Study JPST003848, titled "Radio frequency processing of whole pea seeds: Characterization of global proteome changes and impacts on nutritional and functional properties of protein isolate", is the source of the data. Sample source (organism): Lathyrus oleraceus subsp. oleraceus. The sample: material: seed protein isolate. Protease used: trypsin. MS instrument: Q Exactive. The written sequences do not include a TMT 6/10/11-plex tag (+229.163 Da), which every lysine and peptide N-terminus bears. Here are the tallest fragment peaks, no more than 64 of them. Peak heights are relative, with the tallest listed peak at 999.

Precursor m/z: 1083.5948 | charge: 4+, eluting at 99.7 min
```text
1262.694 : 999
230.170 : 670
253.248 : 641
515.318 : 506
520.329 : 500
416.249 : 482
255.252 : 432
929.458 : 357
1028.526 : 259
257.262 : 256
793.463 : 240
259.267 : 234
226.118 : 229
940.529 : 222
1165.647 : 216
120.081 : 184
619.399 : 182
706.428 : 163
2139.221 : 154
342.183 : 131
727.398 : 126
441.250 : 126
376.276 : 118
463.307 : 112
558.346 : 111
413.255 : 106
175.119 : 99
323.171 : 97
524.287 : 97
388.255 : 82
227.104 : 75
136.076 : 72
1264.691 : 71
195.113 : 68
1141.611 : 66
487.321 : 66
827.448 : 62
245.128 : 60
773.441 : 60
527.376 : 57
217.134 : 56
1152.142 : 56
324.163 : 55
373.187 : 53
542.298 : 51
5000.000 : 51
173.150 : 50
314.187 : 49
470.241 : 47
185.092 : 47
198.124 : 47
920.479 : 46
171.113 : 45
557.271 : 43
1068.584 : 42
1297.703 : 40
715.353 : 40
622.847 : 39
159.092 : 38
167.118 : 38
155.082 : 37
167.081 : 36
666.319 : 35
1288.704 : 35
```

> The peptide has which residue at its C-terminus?
K (lysine).

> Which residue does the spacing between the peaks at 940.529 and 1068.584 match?
The observed gap, 128.055, agrees with the residue mass of glutamine (Q), 128.059.

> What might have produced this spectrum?
WVPDSDVIVGLLEEKYPEPPFVTPPQFSSVGSK
ID confidence: very strong, 99%
Alternative assignments: none found

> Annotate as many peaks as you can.
m/z 120.081: Imm-F
m/z 136.076: Imm-Y
m/z 159.092: Imm-W
m/z 167.118: int. PP-CO
m/z 171.113: int. GL
m/z 195.113: int. PP
m/z 198.124: int. PQ-CO
m/z 217.134: int. PF-CO
m/z 226.118: int. PQ
m/z 227.104: int. PE
m/z 230.170: tag ion
m/z 245.128: int. PF
m/z 323.171: int. PPQ
m/z 342.183: int. PPF
m/z 373.187: int. PQF
m/z 376.276: y1
m/z 388.255: a1
m/z 416.249: b1
m/z 441.250: int. PPFV
m/z 463.307: y2
m/z 470.241: int. PPQF
m/z 487.321: a2
m/z 515.318: b2
m/z 520.329: y3
m/z 542.298: int. PPFVT
m/z 557.271: int. PPQFS
m/z 619.399: y4
m/z 622.847: y10-H2O(2+)
m/z 706.428: y5
m/z 727.398: b4
m/z 793.463: y6
m/z 929.458: b6
m/z 940.529: y7
m/z 1028.526: b7
m/z 1068.584: y8
m/z 1141.611: b8
m/z 1165.647: y9
m/z 1262.694: y10
m/z 1264.691: b18(2+)
m/z 1297.703: b10
m/z 2139.221: b15

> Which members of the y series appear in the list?
y1, y2, y3, y4, y5, y6, y7, y8, y9 and y10.

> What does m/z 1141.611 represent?
The m/z 1141.611 peak is b8, meaning the first 8 residues (WVPDSDVI), charge 1+.

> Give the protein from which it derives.
Glutathione S-transferase dhar2 (KIW84_066386, A0A9D5ADR7, Pisum sativum), residues 91 to 123.